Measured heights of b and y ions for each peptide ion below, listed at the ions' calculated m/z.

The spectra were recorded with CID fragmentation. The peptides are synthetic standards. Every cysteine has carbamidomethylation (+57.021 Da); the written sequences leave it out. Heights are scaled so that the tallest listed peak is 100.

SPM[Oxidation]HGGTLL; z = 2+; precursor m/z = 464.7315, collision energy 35
132.10 -> 2.0 y1
185.09 -> 8.0 b2
245.19 -> 13.0 y2
299.17 -> 2.0 y6++
332.13 -> 1.0 b3
342.64 -> 13.0 b7++
346.23 -> 2.0 y3
372.69 -> 2.0 y7++
399.18 -> 100.0 b8++
403.26 -> 1.0 y4
421.22 -> 7.0 y8++
469.19 -> 2.0 b4
583.23 -> 3.0 b6
597.34 -> 4.0 y6
684.28 -> 21.0 b7
744.37 -> 2.0 y7
797.36 -> 41.0 b8

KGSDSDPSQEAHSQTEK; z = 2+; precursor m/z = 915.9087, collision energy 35
377.20 -> 2.0 y3
388.18 -> 10.0 b4
475.21 -> 1.0 b5
505.26 -> 1.0 y4
572.77 -> 10.0 y10++
590.24 -> 78.0 b6
592.29 -> 12.0 y5
620.27 -> 1.0 b12++
621.29 -> 4.0 y11++
663.78 -> 1.0 b13++
722.32 -> 1.0 y13++
727.81 -> 2.0 b14++
729.35 -> 8.0 y6
774.33 -> 2.0 b8
778.33 -> 4.0 b15++
800.39 -> 11.0 y7
823.35 -> 4.0 y15++
842.86 -> 16.0 b16++
851.86 -> 25.0 y16++
902.39 -> 3.0 b9
929.43 -> 4.0 y8
1031.43 -> 9.0 b10
1057.49 -> 2.0 y9
1102.46 -> 6.0 b11
1144.52 -> 2.0 y10
1239.52 -> 11.0 b12
1241.58 -> 100.0 y11
1326.56 -> 3.0 b13
1356.60 -> 1.0 y12
1443.63 -> 11.0 y13
1454.61 -> 4.0 b14

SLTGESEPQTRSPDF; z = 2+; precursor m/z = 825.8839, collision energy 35
281.11 -> 1.0 y2
302.17 -> 2.0 b3
378.17 -> 18.0 y3
465.20 -> 13.0 y4
474.23 -> 2.0 y8++
488.24 -> 4.0 b5
538.75 -> 8.0 y9++
575.27 -> 4.0 b6
582.27 -> 2.0 y10++
593.79 -> 2.0 b11++
621.30 -> 16.0 y5
637.30 -> 10.0 b12++
646.79 -> 1.0 y11++
675.30 -> 11.0 y12++
685.83 -> 28.0 b13++
704.31 -> 18.0 b7
722.35 -> 12.0 y6
725.83 -> 33.0 y13++
743.34 -> 53.0 b14++
782.37 -> 8.0 y14++
801.36 -> 2.0 b8
850.41 -> 3.0 y7
929.42 -> 11.0 b9
947.46 -> 100.0 y8
1030.47 -> 9.0 b10
1076.50 -> 11.0 y9
1163.53 -> 23.0 y10
1186.57 -> 26.0 b11
1273.60 -> 48.0 b12
1292.58 -> 3.0 y11
1349.60 -> 5.0 y12
1450.64 -> 3.0 y13

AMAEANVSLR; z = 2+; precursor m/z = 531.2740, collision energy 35
175.12 -> 19.7 y1
203.08 -> 19.7 b2
274.12 -> 11.3 b3
288.20 -> 28.2 y2
375.24 -> 42.3 y3
403.16 -> 12.7 b4
430.24 -> 47.9 y8++
474.30 -> 39.4 y4
495.76 -> 22.5 y9++
588.35 -> 29.6 y5
659.38 -> 49.3 y6
687.31 -> 19.7 b7
774.35 -> 14.1 b8
788.43 -> 36.6 y7
859.46 -> 100.0 y8
887.43 -> 9.9 b9